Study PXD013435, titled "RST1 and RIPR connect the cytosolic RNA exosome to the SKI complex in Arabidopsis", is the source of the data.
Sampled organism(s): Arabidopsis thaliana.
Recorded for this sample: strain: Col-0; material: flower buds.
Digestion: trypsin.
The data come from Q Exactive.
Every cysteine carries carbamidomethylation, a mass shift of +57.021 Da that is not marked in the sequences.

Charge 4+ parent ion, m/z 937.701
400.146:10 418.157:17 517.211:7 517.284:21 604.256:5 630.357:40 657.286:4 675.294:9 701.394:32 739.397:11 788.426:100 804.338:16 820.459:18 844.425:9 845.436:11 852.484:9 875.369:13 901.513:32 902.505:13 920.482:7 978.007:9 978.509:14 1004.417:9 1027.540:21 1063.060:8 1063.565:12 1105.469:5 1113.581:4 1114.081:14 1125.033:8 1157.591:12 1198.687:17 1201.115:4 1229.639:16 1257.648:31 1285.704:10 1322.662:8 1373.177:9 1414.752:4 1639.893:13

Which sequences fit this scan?
NSSEVSAEAETEGGSSTAVDEAPKESPSLISALNVER, near certain, 99%

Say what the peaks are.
{"400.146": "b4-H2O+", "418.157": "b4+", "604.256": "b6+", "630.357": "y5+", "657.286": "b7-H2O+", "675.294": "b7+", "701.394": "y6+", "788.426": "y7+", "804.338": "b8+", "820.459": "y15++", "875.369": "b9+", "901.513": "y8+", "978.007": "y18++", "978.509": "y18++ isotope", "1004.417": "b10+", "1027.540": "y19++", "1063.060": "y20++", "1063.565": "y20++ isotope", "1105.469": "b11+", "1113.581": "y21++", "1198.687": "y11+", "1257.648": "y25++", "1285.704": "y12+", "1414.752": "y13+", "1639.893": "y15+"}

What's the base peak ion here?
That's y7+ at m/z 788.426, in other words the last 7 residues (SALNVER), charge 1+.